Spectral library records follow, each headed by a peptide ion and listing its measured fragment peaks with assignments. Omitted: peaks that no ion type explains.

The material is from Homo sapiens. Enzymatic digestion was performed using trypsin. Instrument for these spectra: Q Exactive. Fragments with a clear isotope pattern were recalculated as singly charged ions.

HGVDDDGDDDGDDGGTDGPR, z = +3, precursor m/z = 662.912
(145.060 8)(internal-DG-CO) (157.097 4)(internal-GV) (173.055 24)(internal-DG) (175.119 7)(y(1)) (195.087 23)(b(2))
(203.066 4)(internal-DD-CO) (230.076 4)(internal-DGG) (231.061 26)(internal-DD) (276.145 9)(b(3)-H2O) (288.082 21)(internal-DDG)
(294.155 21)(b(3)) (312.163 4)(y(3)-NH3) (329.192 99)(y(3)) (403.109 15)(internal-DDDG) (409.182 29)(b(4))
(444.218 20)(y(4)) (506.203 5)(b(5)-H2O) (524.208 28)(b(5)) (545.268 17)(y(5)) (602.285 31)(y(6))
(621.228 5)(b(6)-H2O) (639.237 26)(b(6)) (641.304 8)(y(7)-H2O) (659.311 100)(y(7)) (696.257 22)(b(7))
(756.326 15)(y(8)-H2O) (774.338 63)(y(8)) (793.270 13)(b(8)-H2O) (811.287 52)(b(8)) (889.355 5)(y(9))
(926.314 24)(b(9)) (928.369 5)(y(10)-H2O) (946.387 9)(y(10)) (1041.345 6)(b(10))
Certainty: very high